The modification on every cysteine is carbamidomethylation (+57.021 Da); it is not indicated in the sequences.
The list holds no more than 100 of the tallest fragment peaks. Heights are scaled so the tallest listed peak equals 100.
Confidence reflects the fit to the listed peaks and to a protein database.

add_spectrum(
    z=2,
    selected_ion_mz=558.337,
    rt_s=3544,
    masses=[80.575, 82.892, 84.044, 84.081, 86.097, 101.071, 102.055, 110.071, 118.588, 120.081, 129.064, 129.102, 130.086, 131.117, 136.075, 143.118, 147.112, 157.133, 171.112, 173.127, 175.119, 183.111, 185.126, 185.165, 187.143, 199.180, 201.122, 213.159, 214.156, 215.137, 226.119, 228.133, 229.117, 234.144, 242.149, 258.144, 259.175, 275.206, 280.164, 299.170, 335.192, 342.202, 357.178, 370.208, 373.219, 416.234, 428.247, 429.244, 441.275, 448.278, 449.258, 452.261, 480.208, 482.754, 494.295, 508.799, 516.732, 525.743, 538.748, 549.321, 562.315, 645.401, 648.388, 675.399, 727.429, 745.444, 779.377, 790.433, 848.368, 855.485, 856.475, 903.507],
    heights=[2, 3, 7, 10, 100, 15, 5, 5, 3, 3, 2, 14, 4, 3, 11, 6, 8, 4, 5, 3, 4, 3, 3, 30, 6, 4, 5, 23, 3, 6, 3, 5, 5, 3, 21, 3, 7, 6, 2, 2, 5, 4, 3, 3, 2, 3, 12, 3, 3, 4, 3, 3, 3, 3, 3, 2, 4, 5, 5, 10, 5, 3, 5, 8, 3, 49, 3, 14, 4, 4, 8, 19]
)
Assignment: VLIDLTADKK
Certainty: 99%
Alternative assignments: none close
Modifications: none
Formula: C50H90N12O16
Matched intensity: 50%
Neutral mass: 1114.659 Da
Peak assignments: 86.097 [L/I immonium]; 185.165 [a2]; 213.159 [b2]; 903.507 [y8]; 790.433 [y7]; 129.102 [y1-H2O]; 84.081 [K-NH3 immonium]; 549.321 [parent-H2O^2]; 675.399 [y6]; 147.112 [y1]; 275.206 [y2]; 187.143 [int. LT-CO]; 215.137 [int. LT]; 201.122 [int. ID-CO]; 562.315 [y5]; 229.117 [int. ID]; 342.202 [int. LID]; 130.086 [y1-NH3]; 441.275 [b4]; 452.261 [y8^2]; 508.799 [y9^2]
Looks chimeric with: AGIQPVTLTSK (2+, m/z 557.83): 129.064 [b2]; 234.144 [y2]; 242.149 [b3]; 335.192 [y3]; 370.208 [b4]; 448.278 [y4]; 648.388 [y6]; 745.444 [y7]

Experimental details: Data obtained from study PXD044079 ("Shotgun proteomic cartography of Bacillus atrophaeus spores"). The sample was sourced from Bacillus atrophaeus ATCC 9372. Recorded for this sample: strain: ATCC 9372; material: spores; extract: SDS-PAGE single band, trypsin digest. Enzyme: trypsin. The instrument used was Q Exactive HF.